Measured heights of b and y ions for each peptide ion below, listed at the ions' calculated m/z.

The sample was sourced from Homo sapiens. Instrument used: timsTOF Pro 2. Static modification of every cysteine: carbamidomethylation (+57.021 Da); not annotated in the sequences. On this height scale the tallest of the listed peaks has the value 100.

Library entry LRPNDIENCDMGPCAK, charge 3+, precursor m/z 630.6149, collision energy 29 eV
378.181 73 y3+
419.725 68 b7++
469.680 29 y8++
475.233 70 y4+
476.746 60 b8++
481.288 45 b4+
532.255 100 y5+
556.761 86 b9++
596.315 51 b5+
614.275 47 b10++
663.295 48 y6+
708.306 17 b12++
709.399 67 b6+
778.322 69 y7+
838.442 79 b7+
938.353 46 y8+
952.485 42 b8+
1052.396 38 y9+
1112.515 8 b9+
1227.542 17 b10+

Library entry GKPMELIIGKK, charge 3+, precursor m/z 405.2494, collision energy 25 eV
186.124 23 b2+
275.208 31 y2+
332.229 34 y3+
445.313 100 y4+
514.812 48 y9++
543.260 39 b5+
558.397 10 y5+
656.344 37 b6+
671.481 7 y6+
769.428 15 b7+
800.524 25 y7+
931.565 15 y8+

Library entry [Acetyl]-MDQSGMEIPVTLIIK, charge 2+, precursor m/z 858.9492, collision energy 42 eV
417.144 43 b3+
486.365 16 y4+
504.176 100 b4+
561.197 89 b5+
587.413 36 y5+
783.534 87 y7+
896.618 61 y8+
1025.661 18 y9+
1213.722 62 y11+
1300.755 38 y12+

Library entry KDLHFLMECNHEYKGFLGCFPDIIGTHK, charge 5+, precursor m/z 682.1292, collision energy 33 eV
284.172 42 y2+
357.213 30 b3+
440.748 85 y8++
442.241 74 y4+
443.236 14 b7++
494.272 93 b4+
514.282 67 y9++
555.325 55 y5+
587.773 44 b9++
641.341 14 b5+
644.794 64 b10++
668.409 51 y6+
777.845 63 b12++
783.436 100 y7+
845.443 52 y15++
880.489 93 y8+
926.974 16 y16++
951.935 60 b15++
1014.508 78 b8+
1027.557 51 y9+
1190.537 14 b19++
1244.609 58 y11+

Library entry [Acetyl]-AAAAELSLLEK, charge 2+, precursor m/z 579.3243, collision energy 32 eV
185.092 64 b2+
256.129 100 b3+
276.155 42 y2+
327.166 11 b4+
389.239 83 y3+
456.209 49 b5+
502.324 12 y4+
569.293 41 b6+
589.356 78 y5+
702.440 68 y6+
831.482 54 y7+
902.519 81 y8+
973.556 87 y9+
1044.594 12 y10+

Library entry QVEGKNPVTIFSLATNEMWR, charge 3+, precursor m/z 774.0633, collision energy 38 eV
228.134 18 b2+
357.177 36 b3+
477.256 18 b9++
492.239 62 y3+
533.798 100 b10++
542.293 10 b5+
607.332 88 b11++
621.281 22 y4+
627.800 22 y10++
650.848 22 b12++
656.336 10 b6+
735.324 45 y5+
753.389 27 b7+
793.433 22 b15++
836.372 39 y6+
852.457 10 b8+
907.409 57 y7+
953.505 21 b9+
1020.493 43 y8+
1066.589 33 b10+
1073.536 10 b19++
1107.525 18 y9+
1213.658 8 b11+
1254.594 8 y10+
1367.678 49 y11+
1468.725 8 y12+